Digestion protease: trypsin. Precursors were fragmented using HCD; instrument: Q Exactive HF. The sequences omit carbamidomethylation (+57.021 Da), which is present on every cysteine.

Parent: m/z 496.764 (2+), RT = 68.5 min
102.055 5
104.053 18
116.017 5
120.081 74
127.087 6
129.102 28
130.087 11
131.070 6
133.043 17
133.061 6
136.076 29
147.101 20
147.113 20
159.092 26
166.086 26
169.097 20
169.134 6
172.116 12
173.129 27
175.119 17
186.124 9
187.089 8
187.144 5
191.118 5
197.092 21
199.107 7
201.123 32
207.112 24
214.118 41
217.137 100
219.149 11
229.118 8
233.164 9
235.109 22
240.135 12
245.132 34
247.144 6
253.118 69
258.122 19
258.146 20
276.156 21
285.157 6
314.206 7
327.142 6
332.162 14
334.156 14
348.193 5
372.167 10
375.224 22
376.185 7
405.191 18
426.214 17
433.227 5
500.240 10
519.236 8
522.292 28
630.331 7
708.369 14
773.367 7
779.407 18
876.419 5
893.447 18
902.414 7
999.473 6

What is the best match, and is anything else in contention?
* VNAWFVEK, probability 0.99

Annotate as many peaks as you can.
imm. E 102.055 | imm. F 120.081 | y1-H2O 129.102 | y1-NH3 130.087 | y1 147.113 | imm. W 159.092 | a2 186.124 | b2-NH3 197.092 | b2 214.118 | y2-H2O 258.146 | y2 276.156 | b3 285.157 | internal-NAW 372.167 | y3 375.224 | internal-FVE 376.185 | internal-AWF 405.191 | internal-NAWF 519.236 | y4 522.292 | y5 708.369 | y6 779.407 | y7-NH3 876.419 | y7 893.447